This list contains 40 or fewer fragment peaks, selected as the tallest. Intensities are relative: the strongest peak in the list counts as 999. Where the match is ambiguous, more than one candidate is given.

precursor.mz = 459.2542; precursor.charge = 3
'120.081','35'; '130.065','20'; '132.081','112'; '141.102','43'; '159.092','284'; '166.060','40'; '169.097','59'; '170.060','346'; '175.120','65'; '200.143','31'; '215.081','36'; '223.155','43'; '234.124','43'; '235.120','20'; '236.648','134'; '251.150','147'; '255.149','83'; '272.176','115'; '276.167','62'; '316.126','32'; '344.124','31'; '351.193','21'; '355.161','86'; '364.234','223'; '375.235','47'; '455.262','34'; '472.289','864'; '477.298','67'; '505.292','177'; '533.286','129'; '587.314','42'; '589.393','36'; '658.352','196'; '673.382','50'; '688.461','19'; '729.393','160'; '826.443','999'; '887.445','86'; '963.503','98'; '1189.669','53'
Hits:
- WLLHPAADPVTR	almost certain, 99%
Modified residues: none
Precursor mass error: -0.0 ppm
Bonds covered: 10 of 11
Species: Trichoplusia ni
Observed mass: 1374.741 Da
Order not shown by the fragments: none
Explained peaks: 175.12 y1+, 276.17 y2+, 375.24 y3+, 472.29 y4+, 236.65 y4++, 587.31 y5+, 658.35 y6+, 729.39 y7+, 826.44 y8+, 963.50 y9+, 1189.67 y11+, 455.26 y4-NH3+, 272.18 a2+, 141.10 int(PA-CO), 169.10 int(PA), 223.16 int(LH-CO), 235.12 int(HP), 251.15 int(LH), 355.16 int(PAAD), 364.23 int(LLH), 159.09 Imm-W

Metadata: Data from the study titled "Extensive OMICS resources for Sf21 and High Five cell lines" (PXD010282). The study covers Spodoptera frugiperda and Trichoplusia ni. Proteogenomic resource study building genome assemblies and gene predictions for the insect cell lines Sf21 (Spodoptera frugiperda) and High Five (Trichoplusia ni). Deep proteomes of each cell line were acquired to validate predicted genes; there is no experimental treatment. Sample conditions: strain: High Five; material: cells; extract: tryptic peptides, high pH reversed-phase prefractionated; method: MaxQuant Andromeda peak list, HCD FTMS. Proteins were cut into peptides with trypsin. Fragment m/z values are singly charged equivalents where a charge could be assigned, and as recorded otherwise.